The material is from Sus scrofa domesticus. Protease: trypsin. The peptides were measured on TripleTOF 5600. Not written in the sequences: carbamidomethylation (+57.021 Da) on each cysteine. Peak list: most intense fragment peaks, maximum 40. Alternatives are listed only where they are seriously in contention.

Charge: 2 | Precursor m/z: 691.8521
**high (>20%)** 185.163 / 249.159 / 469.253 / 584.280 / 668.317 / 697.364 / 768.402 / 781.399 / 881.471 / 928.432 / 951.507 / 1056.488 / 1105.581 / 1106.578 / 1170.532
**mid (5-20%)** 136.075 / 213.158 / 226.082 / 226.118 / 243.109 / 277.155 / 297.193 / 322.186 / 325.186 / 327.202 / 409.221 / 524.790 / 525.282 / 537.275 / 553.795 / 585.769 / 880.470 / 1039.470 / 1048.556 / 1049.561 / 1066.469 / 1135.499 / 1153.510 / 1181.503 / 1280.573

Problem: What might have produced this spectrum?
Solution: LVNQCALDFFR
Confidence in the match: 0.90

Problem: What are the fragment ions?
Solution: 322.186 is y2; 469.253 is y3; 584.280 is y4; 697.364 is y5; 768.402 is y6; 928.432 is y7; 1056.488 is y8; 1170.532 is y9; 585.769 is y9^2+; 213.158 is b2; 327.202 is b3; 1039.470 is y8-NH3; 1153.510 is y9-NH3; 668.317 is b6-H2O; 781.399 is b7-H2O; 185.163 is a2; 243.109 is internal NQ

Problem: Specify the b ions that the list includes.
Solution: b2 and b3.

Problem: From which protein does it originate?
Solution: NADH dehydrogenase [ubiquinone] 1 alpha subcomplex subunit 8 (NDUFA8, F1SLR1), residues 139 to 149; the same sequence is also encoded elsewhere (other genes: 6).

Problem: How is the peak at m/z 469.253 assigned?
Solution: m/z 469.253 = y3; the last 3 residues (FFR), charge 1+.